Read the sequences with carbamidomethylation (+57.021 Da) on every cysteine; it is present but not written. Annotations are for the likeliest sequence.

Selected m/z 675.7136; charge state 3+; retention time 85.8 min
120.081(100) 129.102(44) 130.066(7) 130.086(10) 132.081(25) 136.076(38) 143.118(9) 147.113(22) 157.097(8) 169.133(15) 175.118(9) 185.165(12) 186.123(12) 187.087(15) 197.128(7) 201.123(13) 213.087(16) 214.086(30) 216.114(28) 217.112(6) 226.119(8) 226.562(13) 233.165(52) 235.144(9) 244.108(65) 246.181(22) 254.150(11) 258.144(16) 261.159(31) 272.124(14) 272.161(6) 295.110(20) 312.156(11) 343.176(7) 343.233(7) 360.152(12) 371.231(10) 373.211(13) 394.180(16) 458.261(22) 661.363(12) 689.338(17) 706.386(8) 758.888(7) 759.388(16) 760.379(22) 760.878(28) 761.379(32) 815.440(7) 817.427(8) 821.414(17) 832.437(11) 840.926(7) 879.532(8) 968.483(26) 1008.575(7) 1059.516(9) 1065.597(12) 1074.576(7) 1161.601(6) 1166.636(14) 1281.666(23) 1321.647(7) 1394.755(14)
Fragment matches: 120.08 [imm F] | 233.17 [a_2] | 129.10 [y_1-H2O] | 136.08 [imm Y] | 261.16 [b_2] | 1281.67 [y_12] | 147.11 [y_1] | 258.14 [internal-SAV] | 1166.64 [y_11] | 1394.76 [y_13] | 1065.60 [y_10] | 254.15 [internal-ISA-H2O] | 130.09 [y_1-NH3] | 371.23 [internal-ISAV] | 879.53 [y_8] | 1008.58 [y_9] | 272.16 [internal-ISA]
Interpretation: FLISAVIDTGETYGIAVKK
Confidence: very likely, 90%
PTMs: none
Precursor mass error: -0.2 ppm
Intensity explained: 38%
Backbone bonds with an ion: 8 of 18
Source protein: Amino acid ABC transporter substrate-binding protein, PAAT family (Ferpe_1208, H9UCQ3)
Protein's organism: Fervidobacterium pennivorans
Neutral mass: 2024.119 Da

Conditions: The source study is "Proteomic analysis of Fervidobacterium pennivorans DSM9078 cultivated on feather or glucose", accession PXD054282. Derived from Fervidobacterium pennivorans DSM 9078. The study asks which enzymes the thermophilic anaerobe Fervidobacterium pennivorans DSM 9078 uses to degrade chicken feather keratin. Cells were grown with feather or glucose as the sole carbon source, and both the cellular proteome and the exoproteome were analysed by label-free shotgun proteomics. Recorded for this sample: strain: DSM 9078; genome: CP003260. Peptides were generated by digestion with trypsin. What were the spectra measured on? Orbitrap Exploris 480.